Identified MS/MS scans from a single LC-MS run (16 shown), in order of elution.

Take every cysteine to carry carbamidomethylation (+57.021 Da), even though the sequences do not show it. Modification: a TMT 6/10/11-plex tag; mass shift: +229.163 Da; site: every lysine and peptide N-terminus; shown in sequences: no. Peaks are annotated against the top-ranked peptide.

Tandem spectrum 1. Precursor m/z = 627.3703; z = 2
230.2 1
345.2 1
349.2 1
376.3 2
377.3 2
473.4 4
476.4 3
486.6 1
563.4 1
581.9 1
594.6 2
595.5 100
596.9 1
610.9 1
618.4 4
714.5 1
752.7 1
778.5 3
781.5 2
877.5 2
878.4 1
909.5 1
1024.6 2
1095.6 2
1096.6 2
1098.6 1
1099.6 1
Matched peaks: 376.3 y1 +K | 473.4 y2 +P | 778.5 y5 +SAM[+15.9949] | 476.4 b2 +FV | 563.4 b3 +S | 781.5 b5 +AM[+15.9949] | 618.4 parent-H2O²⁺
Call: FVSAM[+15.9949]PK
Confidence: strong

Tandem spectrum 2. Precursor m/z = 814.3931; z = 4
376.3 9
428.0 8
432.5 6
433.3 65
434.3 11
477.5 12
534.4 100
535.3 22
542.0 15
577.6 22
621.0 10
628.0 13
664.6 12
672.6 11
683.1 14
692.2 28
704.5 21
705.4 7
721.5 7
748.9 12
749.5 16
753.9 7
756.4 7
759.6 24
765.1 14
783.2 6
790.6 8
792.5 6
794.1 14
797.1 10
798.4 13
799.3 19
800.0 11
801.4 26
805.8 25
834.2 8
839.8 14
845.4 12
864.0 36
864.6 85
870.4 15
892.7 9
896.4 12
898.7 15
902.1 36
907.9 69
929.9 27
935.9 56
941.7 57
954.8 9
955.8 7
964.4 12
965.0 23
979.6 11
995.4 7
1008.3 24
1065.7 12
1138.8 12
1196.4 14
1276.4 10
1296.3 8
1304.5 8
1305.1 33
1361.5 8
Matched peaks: 376.3 y1 +K | 433.3 y2 +G | 534.4 y3 +T | 704.5 y5 +GL | 864.6 y6 +C | 979.6 y7 +D | 621.0 y9²⁺ +NM[+15.9949] | 664.6 y10²⁺ +S | 721.5 y11²⁺ +N | 765.1 y12²⁺ +S | 428.0 b5²⁺ | 477.5 b6²⁺ +V | 542.0 b7²⁺ +E | 577.6 b8²⁺ +A | 628.0 b9²⁺ +T | 692.2 b10²⁺ +Q | 748.9 b11²⁺ +N | 799.3 b12²⁺ +T | 864.0 b13²⁺ +E | 907.9 b14²⁺ +S | 964.4 b15²⁺ +N | 1008.3 b16²⁺ +S | 1138.8 b18²⁺ +NM[+15.9949] | 1196.4 b19²⁺ +D | 1276.4 b20²⁺ +C | 1304.5 b21²⁺ +G | 1361.5 b22²⁺ +L | 790.6 b12-H2O²⁺ | 434.3 y2 13C | 535.3 y3 13C | 705.4 y5 13C
Call: QYHPVVEATQNTESNSNM[+15.9949]DCGLTGK
Confidence: very strong

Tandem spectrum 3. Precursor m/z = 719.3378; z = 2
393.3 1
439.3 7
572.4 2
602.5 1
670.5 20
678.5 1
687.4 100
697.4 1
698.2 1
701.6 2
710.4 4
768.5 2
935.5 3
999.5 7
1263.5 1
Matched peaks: 439.3 y3 +TYR | 393.3 b1 +Y | 999.5 b6 | 1263.5 b8 +TY | 710.4 parent-H2O²⁺
Call: YM[+15.9949]WGTDTYR
Confidence: strong

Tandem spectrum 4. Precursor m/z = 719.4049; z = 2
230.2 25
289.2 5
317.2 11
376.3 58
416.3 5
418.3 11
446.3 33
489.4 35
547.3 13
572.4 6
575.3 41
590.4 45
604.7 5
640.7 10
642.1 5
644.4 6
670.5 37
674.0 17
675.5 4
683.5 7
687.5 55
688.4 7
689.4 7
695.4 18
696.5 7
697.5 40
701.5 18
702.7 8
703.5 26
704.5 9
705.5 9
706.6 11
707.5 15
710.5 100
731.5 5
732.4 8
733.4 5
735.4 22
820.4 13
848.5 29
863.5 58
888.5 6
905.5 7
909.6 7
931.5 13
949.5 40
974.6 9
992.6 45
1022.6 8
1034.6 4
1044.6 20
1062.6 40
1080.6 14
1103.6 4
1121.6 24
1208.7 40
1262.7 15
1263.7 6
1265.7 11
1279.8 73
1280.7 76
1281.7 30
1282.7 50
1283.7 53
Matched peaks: 376.3 y1 +K | 489.4 y2 +L | 590.4 y3 +T | 703.5 y4 +L | 863.5 y5 +C | 992.6 y6 +E | 1121.6 y7 +E | 317.2 b1 +S | 446.3 b2 +E | 575.3 b3 +E | 735.4 b4 +C | 848.5 b5 +L | 949.5 b6 +T | 1062.6 b7 +L | 572.4 y3-H2O | 974.6 y6-H2O | 1103.6 y7-H2O | 931.5 b6-H2O | 1044.6 b7-H2O | 289.2 a1 | 418.3 a2 | 547.3 a3 | 820.4 a5 | 1034.6 a7 | 710.5 parent-H2O²⁺ | 704.5 y4 13C
Call: SEECLTLK
Confidence: very strong

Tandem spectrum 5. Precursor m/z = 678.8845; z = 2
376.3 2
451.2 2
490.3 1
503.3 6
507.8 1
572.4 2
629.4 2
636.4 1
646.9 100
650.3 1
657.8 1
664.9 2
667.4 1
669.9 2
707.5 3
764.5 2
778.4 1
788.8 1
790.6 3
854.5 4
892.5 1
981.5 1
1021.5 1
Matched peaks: 376.3 y1 +K | 636.4 y3 +FL | 707.5 y4 +A | 854.5 y5 +M[+15.9949] | 503.3 b3 +GTD | 650.3 b4 +M[+15.9949] | 981.5 b7 +AFL | 669.9 parent-H2O²⁺
Call: GTDM[+15.9949]AFLK
Confidence: strong

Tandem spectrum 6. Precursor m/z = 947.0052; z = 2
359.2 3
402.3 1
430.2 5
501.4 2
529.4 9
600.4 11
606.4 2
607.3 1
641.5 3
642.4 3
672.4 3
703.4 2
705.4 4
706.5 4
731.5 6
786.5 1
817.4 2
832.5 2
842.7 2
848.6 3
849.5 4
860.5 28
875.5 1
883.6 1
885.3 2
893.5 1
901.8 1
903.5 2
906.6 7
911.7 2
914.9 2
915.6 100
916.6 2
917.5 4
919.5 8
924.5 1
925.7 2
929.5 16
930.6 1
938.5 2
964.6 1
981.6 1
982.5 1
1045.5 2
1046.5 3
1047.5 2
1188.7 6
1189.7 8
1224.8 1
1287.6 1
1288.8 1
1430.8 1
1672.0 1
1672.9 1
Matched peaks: 606.4 y3 +TEK | 848.6 y5 +IE | 1188.7 y8 +PQD | 705.4 b4 | 359.2 y1-NH3
Call: SM[+15.9949]LQPQDIETEK
Confidence: strong

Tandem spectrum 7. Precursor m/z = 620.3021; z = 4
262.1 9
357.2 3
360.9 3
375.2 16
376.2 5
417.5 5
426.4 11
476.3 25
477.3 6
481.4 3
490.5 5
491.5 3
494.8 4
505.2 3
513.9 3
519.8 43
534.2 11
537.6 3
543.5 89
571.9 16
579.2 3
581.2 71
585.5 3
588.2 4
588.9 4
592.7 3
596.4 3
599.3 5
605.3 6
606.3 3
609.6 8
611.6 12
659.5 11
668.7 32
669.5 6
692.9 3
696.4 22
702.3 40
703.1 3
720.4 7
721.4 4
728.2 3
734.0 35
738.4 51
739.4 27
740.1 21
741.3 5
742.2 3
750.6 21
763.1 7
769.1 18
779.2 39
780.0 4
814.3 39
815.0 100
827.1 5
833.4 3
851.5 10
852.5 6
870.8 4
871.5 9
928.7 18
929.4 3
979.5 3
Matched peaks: 262.1 y2 +SR | 375.2 y3 +L | 476.3 y4 +T | 738.4 y6 +DF | 851.5 y7 +L | 426.4 y7²⁺ | 979.5 y9 +GA | 571.9 y10²⁺ +Y | 750.6 b11²⁺ | 779.2 b12²⁺ +G | 519.8 b12³⁺ | 814.3 b13²⁺ +A | 543.5 b13³⁺ | 581.2 b14³⁺ +L | 928.7 b15²⁺ +D | 702.3 b17³⁺ +FT | 740.1 b18³⁺ +L | 769.1 b19³⁺ +S | 357.2 y3-H2O | 720.4 y6-H2O | 534.2 b3-H2O | 668.7 b10²⁺ or b16³⁺ | 376.2 y3 13C | 477.3 y4 13C | 739.4 y6 13C | 852.5 y7 13C
Call: ANHSSHQEDTYGALDFTLSR
Confidence: very strong

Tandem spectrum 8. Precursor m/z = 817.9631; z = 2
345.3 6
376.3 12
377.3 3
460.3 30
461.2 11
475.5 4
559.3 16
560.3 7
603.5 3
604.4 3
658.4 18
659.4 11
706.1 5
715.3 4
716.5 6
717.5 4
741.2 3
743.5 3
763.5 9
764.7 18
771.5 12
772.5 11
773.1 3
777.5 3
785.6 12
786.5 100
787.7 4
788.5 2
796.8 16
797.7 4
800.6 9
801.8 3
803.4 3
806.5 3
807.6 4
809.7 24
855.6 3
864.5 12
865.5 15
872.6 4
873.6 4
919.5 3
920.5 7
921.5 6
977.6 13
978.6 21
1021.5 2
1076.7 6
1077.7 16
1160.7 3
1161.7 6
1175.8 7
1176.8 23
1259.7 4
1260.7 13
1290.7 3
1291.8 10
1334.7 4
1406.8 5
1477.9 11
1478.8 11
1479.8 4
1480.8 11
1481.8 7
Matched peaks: 376.3 y1 +K | 475.5 y2 +V | 603.5 y3 +Q | 763.5 y4 +C | 864.5 y5 +T | 977.6 y6 +L | 1076.7 y7 +V | 1175.8 y8 +V | 1290.7 y9 +D | 345.3 b1 +D | 460.3 b2 +D | 559.3 b3 +V | 658.4 b4 +V | 771.5 b5 +L | 872.6 b6 +T | 1160.7 b8 +CQ | 1259.7 b9 +V | 743.5 a5 | 377.3 y1 13C | 461.2 b2 13C | 560.3 b3 13C
Call: DDVVLTCQVK
Confidence: very strong

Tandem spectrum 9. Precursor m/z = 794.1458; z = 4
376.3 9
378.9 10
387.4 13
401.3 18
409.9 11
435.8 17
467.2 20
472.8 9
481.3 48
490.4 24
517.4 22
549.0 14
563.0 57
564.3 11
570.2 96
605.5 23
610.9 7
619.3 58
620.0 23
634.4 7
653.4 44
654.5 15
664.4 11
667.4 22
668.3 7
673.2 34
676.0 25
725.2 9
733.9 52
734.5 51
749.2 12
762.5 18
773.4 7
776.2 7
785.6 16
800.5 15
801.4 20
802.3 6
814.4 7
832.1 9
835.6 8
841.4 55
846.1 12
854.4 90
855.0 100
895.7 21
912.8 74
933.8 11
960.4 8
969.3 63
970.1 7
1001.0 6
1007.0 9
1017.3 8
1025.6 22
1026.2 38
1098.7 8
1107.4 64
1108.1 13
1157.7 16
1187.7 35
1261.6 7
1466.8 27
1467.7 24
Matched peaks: 376.3 y1 +K | 490.4 y2 +N | 653.4 y3 +Y | 800.5 y4 +F | 1157.7 y7 +NNE | 1466.8 y10 +PPD | 733.9 y10²⁺ | 912.8 y11²⁺ +K | 969.3 y12²⁺ +I | 1107.4 y14²⁺ +YL | 664.4 b3 +CCN | 801.4 b4 +H | 401.3 b4²⁺ | 481.3 b5²⁺ +C | 563.0 b6²⁺ +Y | 619.3 b7²⁺ +L | 676.0 b8²⁺ +I | 854.4 b9²⁺ +K | 570.2 b9³⁺ | 673.2 b12³⁺ +PPD | 749.2 b14³⁺ +NN | 1261.6 b16²⁺ +EF | 841.4 b16³⁺ | 895.7 b17³⁺ +Y | 933.8 b18³⁺ +N | 773.4 a4 | 1025.6 y13²⁺ or y6-H2O | 654.5 y3 13C | 802.3 b4 13C | 1467.7 y10 13C
Call: CCNHCYLIKPPDNNEFYNK
Confidence: very strong

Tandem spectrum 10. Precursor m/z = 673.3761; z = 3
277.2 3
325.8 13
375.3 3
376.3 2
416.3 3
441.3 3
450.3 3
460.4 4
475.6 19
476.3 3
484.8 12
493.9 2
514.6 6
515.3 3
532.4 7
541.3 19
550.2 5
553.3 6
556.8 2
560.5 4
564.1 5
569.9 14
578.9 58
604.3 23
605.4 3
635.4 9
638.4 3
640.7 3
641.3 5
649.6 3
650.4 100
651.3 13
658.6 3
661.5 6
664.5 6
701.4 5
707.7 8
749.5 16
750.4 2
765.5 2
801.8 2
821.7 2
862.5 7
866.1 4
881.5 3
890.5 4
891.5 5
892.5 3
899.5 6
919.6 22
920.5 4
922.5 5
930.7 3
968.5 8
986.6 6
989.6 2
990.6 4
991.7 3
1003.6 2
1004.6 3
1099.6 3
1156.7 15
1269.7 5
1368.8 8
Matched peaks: 416.3 y3 +QIR | 553.3 y4 +H | 277.2 y4²⁺ | 650.4 y5 +P | 325.8 y5²⁺ | 749.5 y6 +V | 375.3 y6²⁺ | 862.5 y7 +L | 919.6 y8 +G | 460.4 y8²⁺ | 560.5 y10²⁺ +SL | 707.7 y13²⁺ +PPT | 604.3 b3 +MNE | 701.4 b4 +P | 899.5 b6 +PT | 986.6 b7 +S | 1099.6 b8 +L | 1156.7 b9 +G | 578.9 b9²⁺ | 1269.7 b10 +L | 635.4 b10²⁺ | 1368.8 b11 +V | 866.1 b14²⁺ +PHQ | 922.5 b15²⁺ +I | 881.5 b6-H2O | 968.5 b7-H2O | 541.3 b8-H2O²⁺ | 569.9 b9-H2O²⁺ | 605.4 b3 13C | 651.3 y5 13C | 750.4 y6 13C | 920.5 y8 13C
Call: MNEPPTSLGLVPHQIR
Confidence: very strong

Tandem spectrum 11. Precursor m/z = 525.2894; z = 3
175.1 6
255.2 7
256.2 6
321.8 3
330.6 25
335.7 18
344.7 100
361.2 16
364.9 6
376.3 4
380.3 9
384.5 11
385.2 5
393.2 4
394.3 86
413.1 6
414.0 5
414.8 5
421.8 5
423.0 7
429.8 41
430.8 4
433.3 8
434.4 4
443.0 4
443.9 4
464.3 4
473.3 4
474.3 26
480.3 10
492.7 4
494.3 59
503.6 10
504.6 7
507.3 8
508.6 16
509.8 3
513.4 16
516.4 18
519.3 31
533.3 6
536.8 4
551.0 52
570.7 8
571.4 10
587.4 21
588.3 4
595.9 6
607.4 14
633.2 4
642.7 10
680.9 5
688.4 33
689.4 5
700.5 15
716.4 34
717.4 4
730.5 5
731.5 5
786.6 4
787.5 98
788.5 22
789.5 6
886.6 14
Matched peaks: 175.1 y1 +R | 361.2 y3 +AD | 474.3 y4 +L | 587.4 y5 +L | 716.4 y6 +E | 886.6 y8 +VA | 464.3 b2 +SF | 688.4 b4 +SH | 344.7 b4²⁺ | 429.8 b6²⁺ +VA | 494.3 b7²⁺ +E | 551.0 b8²⁺ +L | 607.4 b9²⁺ +L | 642.7 b10²⁺ +A | 700.5 b11²⁺ +D | 533.3 b3-H2O | 394.3 y7²⁺ or b5²⁺ | 787.5 y7 or b5 | 519.3 parent-H2O³⁺ | 588.3 y5 13C | 689.4 b4 13C | 717.4 y6 13C
Call: SFSHVAELLADR
Confidence: very strong

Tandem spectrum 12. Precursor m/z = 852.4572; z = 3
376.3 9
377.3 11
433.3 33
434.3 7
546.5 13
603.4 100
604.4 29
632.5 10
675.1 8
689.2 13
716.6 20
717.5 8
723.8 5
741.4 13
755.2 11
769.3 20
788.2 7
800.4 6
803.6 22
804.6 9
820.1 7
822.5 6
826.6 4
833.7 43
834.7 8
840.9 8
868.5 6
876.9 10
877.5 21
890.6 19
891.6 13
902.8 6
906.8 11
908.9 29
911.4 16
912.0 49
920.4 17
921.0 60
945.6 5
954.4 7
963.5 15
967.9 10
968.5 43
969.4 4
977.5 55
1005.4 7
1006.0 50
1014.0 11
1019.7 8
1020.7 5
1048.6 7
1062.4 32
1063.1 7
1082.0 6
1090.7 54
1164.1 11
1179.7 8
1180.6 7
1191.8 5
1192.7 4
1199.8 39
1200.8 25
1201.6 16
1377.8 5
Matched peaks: 376.3 y1 +K | 433.3 y2 +G | 546.5 y3 +L | 603.4 y4 +G | 716.6 y5 +I | 803.6 y6 +S | 890.6 y7 +S | 1019.7 y8 +E | 1179.7 y9 +C | 963.5 y15²⁺ | 377.3 b1 +F | 826.6 b5 | 632.5 b8²⁺ +YCN | 769.3 b10²⁺ +LC | 833.7 b11²⁺ +E | 876.9 b12²⁺ +S | 920.4 b13²⁺ +S | 977.5 b14²⁺ +I | 1005.4 b15²⁺ +G | 1062.4 b16²⁺ +L | 911.4 b13-H2O²⁺ | 434.3 y2 13C | 604.4 y4 13C | 717.5 y5 13C | 804.6 y6 13C | 891.6 y7 13C | 1020.7 y8 13C | 1180.6 y9 13C
Call: FPRPVYCNLCESSIGLGK
Confidence: very strong

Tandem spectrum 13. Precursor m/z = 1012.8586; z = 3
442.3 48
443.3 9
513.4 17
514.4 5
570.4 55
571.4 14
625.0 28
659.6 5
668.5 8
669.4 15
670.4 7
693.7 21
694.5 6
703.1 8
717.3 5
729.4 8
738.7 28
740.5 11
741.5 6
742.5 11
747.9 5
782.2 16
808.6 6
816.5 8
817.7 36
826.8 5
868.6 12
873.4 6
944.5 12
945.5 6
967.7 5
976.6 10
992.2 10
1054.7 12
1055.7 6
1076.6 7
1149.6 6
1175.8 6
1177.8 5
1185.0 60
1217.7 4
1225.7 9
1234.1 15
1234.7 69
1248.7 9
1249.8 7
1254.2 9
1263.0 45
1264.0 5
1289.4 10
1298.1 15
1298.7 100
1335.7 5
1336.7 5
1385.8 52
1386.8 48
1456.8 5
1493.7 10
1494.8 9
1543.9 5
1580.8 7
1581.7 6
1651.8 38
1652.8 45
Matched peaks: 442.3 y4 | 513.4 y5 +A | 570.4 y6 +G | 669.4 y7 +V | 740.5 y8 +A | 868.6 y9 +Q | 967.7 y10 +V | 1054.7 y11 +S | 1217.7 y12 +Y | 1385.8 y14 +PA | 693.7 y14²⁺ | 1456.8 y15 +A | 1543.9 y16 +S | 742.5 b6 | 976.6 b8 +SF | 1177.8 b10 +SN | 1248.7 b11 +A | 625.0 b11²⁺ | 1335.7 b12 +S | 668.5 b12²⁺ | 1493.7 b14 +SA | 1580.8 b15 +S | 1651.8 b16 +A | 992.2 b19²⁺ +PAY | 1185.0 b23²⁺ | 1234.1 b24²⁺ +V | 1263.0 b25²⁺ +G | 1298.1 b26²⁺ +A | 782.2 b15-H2O²⁺ | 817.7 b16-H2O²⁺ | 1175.8 b23-H2O²⁺ | 1289.4 b26-H2O²⁺ | 514.4 y5 13C | 571.4 y6 13C | 670.4 y7 13C | 741.5 y8 13C | 1055.7 y11 13C | 1249.8 b11 13C | 1336.7 b12 13C | 1386.8 y14 13C | 1494.8 b14 13C | 1581.7 b15 13C | 1652.8 b16 13C
Call: ALGEAASFSNASSASAPAYSVQAVGAPGLR
Confidence: very strong

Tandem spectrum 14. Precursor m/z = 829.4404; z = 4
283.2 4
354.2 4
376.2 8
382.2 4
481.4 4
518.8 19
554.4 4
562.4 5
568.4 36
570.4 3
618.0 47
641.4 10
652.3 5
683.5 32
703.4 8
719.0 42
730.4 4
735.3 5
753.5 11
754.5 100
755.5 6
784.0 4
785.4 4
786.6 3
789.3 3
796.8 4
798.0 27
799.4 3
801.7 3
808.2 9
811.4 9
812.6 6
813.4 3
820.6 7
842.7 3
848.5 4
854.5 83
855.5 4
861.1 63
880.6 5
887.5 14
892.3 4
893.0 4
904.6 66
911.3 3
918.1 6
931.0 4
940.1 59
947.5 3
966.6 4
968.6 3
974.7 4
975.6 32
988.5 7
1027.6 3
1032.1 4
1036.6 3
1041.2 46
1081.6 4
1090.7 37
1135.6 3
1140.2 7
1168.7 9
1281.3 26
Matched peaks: 784.0 y14²⁺ | 861.1 y16²⁺ +PG | 904.6 y17²⁺ +S | 940.1 y18²⁺ +A | 975.6 y19²⁺ +A | 1041.2 y20²⁺ +M | 1090.7 y21²⁺ +V | 1140.2 y22²⁺ +V | 1168.7 y23²⁺ +G | 1281.3 y25²⁺ +PQ | 854.5 y25³⁺ | 570.4 b4 | 641.4 b5 +A | 754.5 b6 +L | 1036.6 b9 +PQG | 518.8 b9²⁺ | 618.0 b11²⁺ +VV | 719.0 b13²⁺ +MA | 798.0 b15²⁺ +AS | 1027.6 y9-H2O | 481.4 b3-H2O | 568.4 b10²⁺ or y16-H2O³⁺ | 755.5 b6 13C
Call: APTAALPQGVVMAASPGSLHSPQQLAEEATR
Confidence: very strong

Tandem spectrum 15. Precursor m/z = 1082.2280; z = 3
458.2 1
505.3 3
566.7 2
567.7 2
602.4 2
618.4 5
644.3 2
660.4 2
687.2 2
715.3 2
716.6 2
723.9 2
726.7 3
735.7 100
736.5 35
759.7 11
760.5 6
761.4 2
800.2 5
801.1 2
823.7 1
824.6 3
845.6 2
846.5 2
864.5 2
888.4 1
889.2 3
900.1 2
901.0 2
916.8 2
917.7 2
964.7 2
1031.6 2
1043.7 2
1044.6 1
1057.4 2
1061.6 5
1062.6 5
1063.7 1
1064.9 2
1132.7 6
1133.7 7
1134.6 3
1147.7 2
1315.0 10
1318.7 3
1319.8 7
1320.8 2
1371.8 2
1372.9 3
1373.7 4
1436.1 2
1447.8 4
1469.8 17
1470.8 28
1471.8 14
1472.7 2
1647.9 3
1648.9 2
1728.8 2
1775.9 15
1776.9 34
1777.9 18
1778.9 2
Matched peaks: 505.3 y2 +EK | 618.4 y3 +I | 845.6 y5 +NI | 1031.6 y7 +DA | 1372.9 y10 +PED | 1469.8 y11 +P | 735.7 y11²⁺ | 864.5 y13²⁺ +EE | 602.4 b4 | 760.5 b6 +SA | 1061.6 b9 +STL | 1132.7 b10 +A | 1318.7 b11 +W | 759.7 b13²⁺ +QA | 1775.9 b15 +EE | 1043.7 b9-H2O | 761.4 b6 13C | 846.5 y5 13C | 1044.6 b9-H2O 13C
Call: TSALSASTLAWQAEEPPEDDANIIEK
Confidence: very strong

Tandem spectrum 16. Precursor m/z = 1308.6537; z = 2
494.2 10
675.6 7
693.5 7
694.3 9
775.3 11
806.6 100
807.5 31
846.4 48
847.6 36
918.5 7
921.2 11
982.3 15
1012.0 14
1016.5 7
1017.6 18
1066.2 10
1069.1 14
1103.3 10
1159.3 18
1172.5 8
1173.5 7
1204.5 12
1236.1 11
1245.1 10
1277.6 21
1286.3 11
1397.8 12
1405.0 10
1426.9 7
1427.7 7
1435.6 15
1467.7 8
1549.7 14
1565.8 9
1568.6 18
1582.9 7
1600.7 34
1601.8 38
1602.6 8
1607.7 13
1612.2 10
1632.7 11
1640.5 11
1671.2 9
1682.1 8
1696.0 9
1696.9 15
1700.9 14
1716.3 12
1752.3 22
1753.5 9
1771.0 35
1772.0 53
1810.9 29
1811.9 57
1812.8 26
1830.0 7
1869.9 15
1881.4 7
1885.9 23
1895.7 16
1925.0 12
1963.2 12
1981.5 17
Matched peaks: 693.5 y6 | 806.6 y7 +L | 1600.7 y14 | 1771.0 y16 +AV | 1885.9 y17 +D | 846.4 b6 | 1016.5 b8 +AV | 1435.6 b12 | 1810.9 b15 +LFD | 1277.6 y11-H2O | 1582.9 y14-H2O | 1172.5 b10-H2O | 807.5 y7 13C | 1601.8 y14 13C
Call: AQSSQDAVSSMNLFDLGGQYLR
Confidence: strong

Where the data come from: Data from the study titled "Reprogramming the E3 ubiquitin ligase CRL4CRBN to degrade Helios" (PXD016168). Origin (species): Homo sapiens. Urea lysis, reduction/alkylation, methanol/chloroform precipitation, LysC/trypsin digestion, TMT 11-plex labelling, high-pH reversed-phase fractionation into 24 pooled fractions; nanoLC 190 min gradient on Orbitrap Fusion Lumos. Sample conditions: run type: fraction series; strain: Jurkat; material: cells; health: T-cell acute lymphoblastic leukemia cell line; time: 4 hours; tmt channels: vehicle (DMSO) x3, ALV1 1 µM, ALV2 1 µM; fraction: 9. Digestion protease: trypsin. Instrument used: Orbitrap Fusion Lumos. Fragmentation used: CID. Expect fragment mass errors of up to 0.5 m/z.